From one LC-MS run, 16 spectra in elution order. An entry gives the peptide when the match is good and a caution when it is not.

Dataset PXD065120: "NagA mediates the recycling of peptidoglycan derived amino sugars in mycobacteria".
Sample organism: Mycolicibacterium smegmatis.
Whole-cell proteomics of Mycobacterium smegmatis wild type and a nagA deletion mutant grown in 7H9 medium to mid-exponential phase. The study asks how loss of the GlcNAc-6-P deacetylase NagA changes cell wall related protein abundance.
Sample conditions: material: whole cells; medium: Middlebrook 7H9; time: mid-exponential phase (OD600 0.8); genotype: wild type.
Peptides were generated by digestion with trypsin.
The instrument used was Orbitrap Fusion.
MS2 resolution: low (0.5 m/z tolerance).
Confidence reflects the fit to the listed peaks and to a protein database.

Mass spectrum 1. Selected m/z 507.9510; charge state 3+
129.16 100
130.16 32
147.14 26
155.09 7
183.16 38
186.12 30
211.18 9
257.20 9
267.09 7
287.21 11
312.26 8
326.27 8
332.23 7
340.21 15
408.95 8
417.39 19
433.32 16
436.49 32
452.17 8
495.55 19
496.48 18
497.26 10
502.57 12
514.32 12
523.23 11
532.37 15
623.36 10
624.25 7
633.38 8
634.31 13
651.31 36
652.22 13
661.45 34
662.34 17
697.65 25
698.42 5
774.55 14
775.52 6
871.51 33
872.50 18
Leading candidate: KANAEHPIEVTGKK - confident, 99%
Calculated mass: 1520.8311 Da; Mass error: +0.1 ppm; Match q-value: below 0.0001; Measured neutral mass: 1520.831 Da
Fragment annotation: 129.16 y1-H2O, 183.16 b2-NH3, 651.31 b6, 661.45 y6, 871.51 y8, 436.49 y8^2, 147.14 y1, 697.65 y13^2, 872.50 y8 13C, 662.34 y6 13C, 433.32 y4, 532.37 y5, 774.55 y7, 634.31 b6-NH3, 652.22 b6 13C, 514.32 b5, 623.36 a6, 257.20 y2-H2O, 326.27 b6^2, 633.38 b6-H2O, 332.23 y3, 775.52 y7 13C

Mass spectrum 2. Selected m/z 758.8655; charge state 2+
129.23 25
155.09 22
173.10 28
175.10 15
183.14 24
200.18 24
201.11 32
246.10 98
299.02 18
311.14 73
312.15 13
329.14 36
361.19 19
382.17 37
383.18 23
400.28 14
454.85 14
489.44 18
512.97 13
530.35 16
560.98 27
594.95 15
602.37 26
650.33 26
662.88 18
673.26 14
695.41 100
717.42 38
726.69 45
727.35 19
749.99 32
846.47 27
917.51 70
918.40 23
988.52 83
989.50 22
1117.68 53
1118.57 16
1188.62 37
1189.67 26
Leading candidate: EAQAEAAEDLKDAR - confident, 99%
Calculated mass: 1515.7165 Da; Mass error: -0.0 ppm; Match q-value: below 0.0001; Measured neutral mass: 1515.716 Da
Fragment annotation: 246.10 y2, 988.52 y9, 311.14 b3-H2O, 917.51 y8, 1117.68 y10, 717.42 y6, 1188.62 y11, 382.17 b4-H2O, 329.14 b3, 201.11 b2, 749.99 precursor-H2O^2, 173.10 a2, 846.47 y7, 602.37 y5, 1189.67 y11 13C, 183.14 b2-H2O, 918.40 y8 13C, 989.50 y9 13C, 361.19 y3, 489.44 y4, 1118.57 y10 13C, 175.10 y1, 594.95 y11^2, 400.28 b4

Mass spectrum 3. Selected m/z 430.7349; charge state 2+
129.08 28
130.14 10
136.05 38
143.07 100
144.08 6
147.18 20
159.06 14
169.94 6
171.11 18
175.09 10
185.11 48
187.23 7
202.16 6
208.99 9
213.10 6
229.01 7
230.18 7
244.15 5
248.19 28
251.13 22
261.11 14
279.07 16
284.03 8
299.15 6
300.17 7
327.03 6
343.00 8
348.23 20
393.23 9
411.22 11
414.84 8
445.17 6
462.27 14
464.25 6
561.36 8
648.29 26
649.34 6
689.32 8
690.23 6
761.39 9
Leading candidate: VLWNSNK - confident, 99%
Calculated mass: 859.4552 Da; Mass error: +0.1 ppm; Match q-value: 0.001; Measured neutral mass: 859.455 Da
Fragment annotation: 185.11 a2, 129.08 y1-H2O, 648.29 y5, 348.23 y3, 147.18 y1, 159.06 immonium W, 462.27 y4, 261.11 y2, 761.39 y6, 445.17 y4-NH3, 649.34 y5 13C, 213.10 b2, 244.15 y2-NH3

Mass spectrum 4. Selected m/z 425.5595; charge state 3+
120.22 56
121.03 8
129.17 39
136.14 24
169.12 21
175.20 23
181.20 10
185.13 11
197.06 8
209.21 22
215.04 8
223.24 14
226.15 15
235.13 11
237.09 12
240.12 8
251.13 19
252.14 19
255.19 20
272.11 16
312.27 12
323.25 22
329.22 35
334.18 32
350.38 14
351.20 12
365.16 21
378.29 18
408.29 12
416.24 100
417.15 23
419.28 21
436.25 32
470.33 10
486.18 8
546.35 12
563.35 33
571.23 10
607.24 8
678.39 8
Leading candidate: INHAYLFSGPR - confident, 99%
Calculated mass: 1273.6568 Da; Mass error: -0.1 ppm; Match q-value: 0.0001; Measured neutral mass: 1273.657 Da
Fragment annotation: 416.24 y4, 120.22 immonium F, 329.22 y3, 563.35 y5, 436.25 b4, 136.14 immonium Y, 417.15 y4 13C, 175.20 y1, 365.16 b3, 255.19 y2-NH3, 272.11 y2, 408.29 a4

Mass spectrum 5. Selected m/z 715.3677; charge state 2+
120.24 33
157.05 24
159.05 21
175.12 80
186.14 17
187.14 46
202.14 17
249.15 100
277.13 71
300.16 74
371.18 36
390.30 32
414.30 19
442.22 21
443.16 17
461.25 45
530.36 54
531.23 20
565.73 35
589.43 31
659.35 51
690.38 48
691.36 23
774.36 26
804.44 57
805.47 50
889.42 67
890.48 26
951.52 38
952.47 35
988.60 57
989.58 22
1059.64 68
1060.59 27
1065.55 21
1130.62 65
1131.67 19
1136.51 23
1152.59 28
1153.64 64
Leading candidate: DALAAVDDKQLDR - confident, 99%
Calculated mass: 1428.7209 Da; Mass error: -0.0 ppm; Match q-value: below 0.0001; Measured neutral mass: 1428.721 Da
Fragment annotation: 175.12 y1, 300.16 b3, 1059.64 y9, 889.42 y7, 1130.62 y10, 988.60 y8, 530.36 y9^2, 659.35 y5, 187.14 b2, 371.18 b4, 565.73 y10^2, 1060.59 y9 13C, 774.36 y6, 890.48 y7 13C, 157.05 y1-H2O, 989.58 y8 13C, 442.22 b5, 159.05 a2, 1131.67 y10 13C, 414.30 a5

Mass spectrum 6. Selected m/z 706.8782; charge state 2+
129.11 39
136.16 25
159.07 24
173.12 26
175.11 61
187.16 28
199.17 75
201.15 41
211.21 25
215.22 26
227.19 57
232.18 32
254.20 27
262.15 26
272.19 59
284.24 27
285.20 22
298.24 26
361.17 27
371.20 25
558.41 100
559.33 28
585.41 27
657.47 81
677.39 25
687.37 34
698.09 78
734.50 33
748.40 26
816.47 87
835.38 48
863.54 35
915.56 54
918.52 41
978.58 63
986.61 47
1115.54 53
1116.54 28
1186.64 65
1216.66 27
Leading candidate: LLAEAVEQAQAGGR - confident, 99%
Calculated mass: 1411.7419 Da; Mass error: -0.1 ppm; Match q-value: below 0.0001; Measured neutral mass: 1411.742 Da
Fragment annotation: 558.41 y11^2, 816.47 y8, 698.09 precursor-H2O^2, 199.17 a2, 1186.64 y12, 175.11 y1, 272.19 y3-NH3, 227.19 b2, 915.56 y9, 1115.54 y11, 986.61 y10, 687.37 y7, 232.18 y2, 559.33 y6, 1116.54 y11 13C, 215.22 y2-NH3, 298.24 b3

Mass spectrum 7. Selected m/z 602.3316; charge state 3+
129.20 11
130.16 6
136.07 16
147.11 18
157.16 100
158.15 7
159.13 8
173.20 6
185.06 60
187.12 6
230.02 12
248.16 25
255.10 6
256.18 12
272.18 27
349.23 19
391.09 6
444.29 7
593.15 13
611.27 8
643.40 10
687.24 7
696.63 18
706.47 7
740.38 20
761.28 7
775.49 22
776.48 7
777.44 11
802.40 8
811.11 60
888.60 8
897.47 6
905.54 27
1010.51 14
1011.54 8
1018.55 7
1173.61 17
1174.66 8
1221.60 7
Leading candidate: AIAASGIPRDEIYVTTK - confident, 99%
Calculated mass: 1803.9731 Da; Mass error: -0.1 ppm; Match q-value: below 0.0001; Measured neutral mass: 1803.973 Da
Fragment annotation: 157.16 a2, 811.11 y15^2, 185.06 b2, 248.16 y2, 775.49 y14^2, 740.38 y13^2, 349.23 y3, 147.11 y1, 696.63 y12^2, 136.07 immonium Y, 256.18 b3, 129.20 y1-H2O, 611.27 y5 or y10^2, 706.47 y6-H2O, 1221.60 y10

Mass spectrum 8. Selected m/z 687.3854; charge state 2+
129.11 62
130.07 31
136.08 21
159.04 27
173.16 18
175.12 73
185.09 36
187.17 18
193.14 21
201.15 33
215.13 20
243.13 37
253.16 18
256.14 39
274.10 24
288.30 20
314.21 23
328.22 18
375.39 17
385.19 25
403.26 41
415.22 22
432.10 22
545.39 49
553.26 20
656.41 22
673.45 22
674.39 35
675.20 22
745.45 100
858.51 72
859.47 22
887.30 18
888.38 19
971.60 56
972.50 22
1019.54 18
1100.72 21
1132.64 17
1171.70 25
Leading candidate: TTAELLAELREK - confident, 99%
Calculated mass: 1372.7562 Da; Mass error: +0.0 ppm; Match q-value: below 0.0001; Measured neutral mass: 1372.756 Da
Fragment annotation: 745.45 y6, 175.12 a2, 858.51 y7, 129.11 y1-H2O, 971.60 y8, 545.39 y4, 403.26 b4, 256.14 b3-H2O, 185.09 b2-H2O, 674.39 y5, 1171.70 y10, 385.19 b4-H2O, 274.10 b3, 972.50 y8 13C, 656.41 y5-H2O, 415.22 y3-NH3, 859.47 y7 13C, 1100.72 y9

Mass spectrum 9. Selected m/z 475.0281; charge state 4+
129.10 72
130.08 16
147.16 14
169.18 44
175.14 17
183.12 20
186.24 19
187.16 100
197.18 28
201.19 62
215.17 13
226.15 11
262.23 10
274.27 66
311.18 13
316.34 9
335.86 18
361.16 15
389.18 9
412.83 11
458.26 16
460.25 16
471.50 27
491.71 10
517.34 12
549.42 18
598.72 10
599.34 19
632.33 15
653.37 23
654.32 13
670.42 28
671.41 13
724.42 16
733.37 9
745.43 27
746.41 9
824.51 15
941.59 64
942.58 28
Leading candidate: TLGKPVNFVPVIDKDVR - confident, 99%
Calculated mass: 1896.0833 Da; Mass error: +0.0 ppm; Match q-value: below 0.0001; Measured neutral mass: 1896.083 Da
Fragment annotation: 187.16 a2, 274.27 y2, 941.59 y8, 197.18 b2-H2O, 942.58 y8 13C, 471.50 y8^2, 745.43 y6, 175.14 y1, 632.33 y5, 215.17 b2, 517.34 y4, 389.18 y3, 746.41 y6 13C

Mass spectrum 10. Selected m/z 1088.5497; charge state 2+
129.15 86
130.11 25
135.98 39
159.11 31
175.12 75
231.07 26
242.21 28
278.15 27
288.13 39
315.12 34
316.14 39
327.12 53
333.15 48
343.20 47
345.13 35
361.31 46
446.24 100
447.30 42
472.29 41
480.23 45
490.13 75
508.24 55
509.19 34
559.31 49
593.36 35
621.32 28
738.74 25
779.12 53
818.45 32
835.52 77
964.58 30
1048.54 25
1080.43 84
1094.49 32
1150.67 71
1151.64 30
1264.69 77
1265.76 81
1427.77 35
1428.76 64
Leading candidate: YGGTEIKYNGEEYLILSAR - confident, 99%
Calculated mass: 2175.0848 Da; Mass error: +0.0 ppm; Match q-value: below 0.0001; Measured neutral mass: 2175.085 Da
Fragment annotation: 446.24 y4, 1264.69 y11, 835.52 y7, 175.12 y1, 490.13 b5-H2O, 1150.67 y10, 508.24 b5, 559.31 y5, 333.15 y3, 480.23 a5, 447.30 y4 13C, 1427.77 y12, 964.58 y8, 1151.64 y10 13C, 621.32 b6, 278.15 b3

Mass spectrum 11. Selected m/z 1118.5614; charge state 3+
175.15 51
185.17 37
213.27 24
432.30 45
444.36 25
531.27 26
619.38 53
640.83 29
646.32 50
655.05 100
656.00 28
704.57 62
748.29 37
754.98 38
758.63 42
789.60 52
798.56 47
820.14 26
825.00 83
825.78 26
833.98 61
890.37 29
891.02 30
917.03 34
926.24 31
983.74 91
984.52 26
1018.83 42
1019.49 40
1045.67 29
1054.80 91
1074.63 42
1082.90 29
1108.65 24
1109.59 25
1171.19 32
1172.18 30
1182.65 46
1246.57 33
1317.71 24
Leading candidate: LRHPDEPAGTPHVTSALADAAGPVIAVSDWM(+15.99)R - confident, 99%
Calculated mass: 3352.6623 Da; Mass error: +0.0 ppm; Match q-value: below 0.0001; Measured neutral mass: 3352.662 Da
Fragment annotation: 655.05 b12^2, 983.74 b19^2, 1054.80 b21^2, 704.57 b13^2, 833.98 b16^2, 619.38 b5, 175.15 y1, 798.56 b15^2, 1074.63 b10, 1018.83 b20^2, 754.98 b14^2 or b23^3, 748.29 b6, 917.03 b18-H2O^2, 1246.57 y11, 926.24 b18^2, 1045.67 b21-H2O^2, 890.37 b17^2, 1082.90 b22^2 or y21-H2O^2, 1317.71 y12

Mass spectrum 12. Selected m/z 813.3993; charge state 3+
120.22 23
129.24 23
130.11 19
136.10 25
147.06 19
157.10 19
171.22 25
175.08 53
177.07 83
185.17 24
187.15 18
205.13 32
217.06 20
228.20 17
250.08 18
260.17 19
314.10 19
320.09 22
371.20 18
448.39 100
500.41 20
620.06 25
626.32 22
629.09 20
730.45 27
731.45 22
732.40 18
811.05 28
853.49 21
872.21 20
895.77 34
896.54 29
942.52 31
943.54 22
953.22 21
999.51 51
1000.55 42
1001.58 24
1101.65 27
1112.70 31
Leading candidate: GFDSEIGLNYTELGPDGGRAELK - fairly confident, 90%
Calculated mass: 2437.1761 Da; Mass error: -0.0 ppm; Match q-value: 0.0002; Measured neutral mass: 2437.176 Da
Fragment annotation: 448.39 y13^3, 177.07 a2, 999.51 y10, 895.77 y17^2, 205.13 b2, 1112.70 y11, 942.52 y9, 730.45 y7, 136.10 immonium Y, 120.22 immonium F, 320.09 b3, 943.54 y9 13C, 500.41 y10^2, 260.17 y2, 147.06 y1, 371.20 y3-H2O, 187.15 b2-H2O

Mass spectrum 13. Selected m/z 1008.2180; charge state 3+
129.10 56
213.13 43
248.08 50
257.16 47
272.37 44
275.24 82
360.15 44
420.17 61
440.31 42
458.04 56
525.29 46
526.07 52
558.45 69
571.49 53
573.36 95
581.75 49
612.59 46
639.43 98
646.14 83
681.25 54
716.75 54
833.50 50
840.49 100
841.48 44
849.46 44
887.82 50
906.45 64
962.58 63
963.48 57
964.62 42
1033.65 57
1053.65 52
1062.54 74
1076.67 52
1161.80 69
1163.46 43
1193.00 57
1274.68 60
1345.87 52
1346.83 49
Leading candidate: ILM(+15.99)HQPLGGVTGSAADIAIQAEQFAVIKK - confident, 99%
Calculated mass: 3021.6321 Da; Mass error: +0.0 ppm; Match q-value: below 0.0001; Measured neutral mass: 3021.632 Da
Fragment annotation: 639.43 b5, 275.24 y2, 1062.54 b10, 558.45 y5, 1161.80 y10, 906.45 b8, 962.58 y8, 1274.68 y11, 1193.00 y24^2, 1033.65 y9, 129.10 y1-H2O, 1345.87 y12, 833.50 y7, 1346.83 y12 13C, 257.16 y2-H2O, 849.46 b7, 1163.46 b11

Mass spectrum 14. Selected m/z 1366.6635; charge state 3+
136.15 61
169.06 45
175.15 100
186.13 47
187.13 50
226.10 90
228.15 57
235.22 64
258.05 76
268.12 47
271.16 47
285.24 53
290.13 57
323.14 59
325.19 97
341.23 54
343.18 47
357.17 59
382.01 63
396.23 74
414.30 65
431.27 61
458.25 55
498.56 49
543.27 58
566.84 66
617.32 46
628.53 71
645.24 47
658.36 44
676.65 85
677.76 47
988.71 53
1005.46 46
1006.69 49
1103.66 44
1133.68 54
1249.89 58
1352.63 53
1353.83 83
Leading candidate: GAGLDVYATEPC(+57.02)TDSPLFDLPQVVVTPHLGASTAEAQDR - tentative, 60%
Measured neutral mass: 4096.969 Da
Fragment annotation: 175.15 y1, 628.53 y12^2, 414.30 b5, 136.15 immonium Y, 290.13 y2, 988.71 y19^2, 1352.63 y13, 186.13 b3, 1005.46 y10 or b19^2

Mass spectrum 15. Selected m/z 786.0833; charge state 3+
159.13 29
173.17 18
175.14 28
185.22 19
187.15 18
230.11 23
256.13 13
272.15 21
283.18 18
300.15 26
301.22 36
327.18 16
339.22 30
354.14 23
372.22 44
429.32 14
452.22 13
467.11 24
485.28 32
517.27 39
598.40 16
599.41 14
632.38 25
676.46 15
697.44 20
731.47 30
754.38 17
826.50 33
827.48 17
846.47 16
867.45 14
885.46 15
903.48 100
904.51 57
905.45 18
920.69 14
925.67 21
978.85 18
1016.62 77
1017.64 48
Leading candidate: SAAAALAESLPTASVLGDVDALSAR - confident, 99%
Calculated mass: 2355.2282 Da; Mass error: -0.0 ppm; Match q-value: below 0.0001; Measured neutral mass: 2355.228 Da
Fragment annotation: 903.48 y9, 1016.62 y10, 904.51 y9 13C, 1017.64 y10 13C, 372.22 b5, 517.27 y5, 301.22 b4, 485.28 b6, 731.47 y7, 159.13 b2, 175.14 y1, 632.38 y6, 230.11 b3, 354.14 b5-H2O, 283.18 b4-H2O, 754.38 b9-H2O, 846.47 y8, 885.46 b10, 920.69 b20^2, 429.32 y4-NH3, 867.45 b10-H2O, 452.22 y9^2

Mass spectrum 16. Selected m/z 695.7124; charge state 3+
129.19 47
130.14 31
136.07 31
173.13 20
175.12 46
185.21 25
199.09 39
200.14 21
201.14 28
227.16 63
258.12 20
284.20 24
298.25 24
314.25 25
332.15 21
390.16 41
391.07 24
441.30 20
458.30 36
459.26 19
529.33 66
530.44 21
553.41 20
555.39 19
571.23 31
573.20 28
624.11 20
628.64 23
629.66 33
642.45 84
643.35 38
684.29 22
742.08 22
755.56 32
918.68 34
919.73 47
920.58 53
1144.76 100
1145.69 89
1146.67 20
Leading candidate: QEAELAAEVPEYLLAVLAR - confident, 99%
Calculated mass: 2084.1154 Da; Mass error: -0.0 ppm; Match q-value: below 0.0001; Measured neutral mass: 2084.115 Da
Fragment annotation: 1144.76 y10, 1145.69 y10 13C, 642.45 y6, 529.33 y5, 920.58 b17^2, 175.12 y1, 643.35 y6 13C, 458.30 y4, 918.68 y8, 755.56 y7, 136.07 immonium Y, 571.23 b5, 573.20 y10^2, 530.44 y5 13C, 258.12 b2, 441.30 y4-NH3